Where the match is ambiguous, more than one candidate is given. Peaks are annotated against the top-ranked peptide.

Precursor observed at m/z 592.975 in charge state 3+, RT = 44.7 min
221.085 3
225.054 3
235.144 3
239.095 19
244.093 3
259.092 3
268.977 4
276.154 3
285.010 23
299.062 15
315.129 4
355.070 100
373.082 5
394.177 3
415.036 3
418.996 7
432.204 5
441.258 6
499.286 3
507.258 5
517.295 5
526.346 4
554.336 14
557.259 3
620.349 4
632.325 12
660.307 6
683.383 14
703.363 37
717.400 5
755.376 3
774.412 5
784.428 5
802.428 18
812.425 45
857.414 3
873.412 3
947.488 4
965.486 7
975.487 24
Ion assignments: y2 at 276.154, y4 at 517.295, y5 at 632.325, y6 at 703.363, y7 at 802.428, y8 at 965.486, b4 at 441.258, b5 at 554.336, b6 at 683.383, b7 at 812.425, b8 at 975.487, y4-H2O at 499.286, y7-H2O at 784.428, y8-H2O at 947.488, a5 at 526.346, int(DQ) at 244.093, int(EE) at 259.092, int(ADQ) at 315.129
Proposed sequence: RVQGIEEYVADQLEK
Certainty: near certain
PTMs: none
Neutral mass: 1775.903 Da
Order not shown by the fragments: R1-G4, Q12-L13, E14-K15

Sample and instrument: Biological source: Arabidopsis thaliana. Cleavage enzyme: trypsin.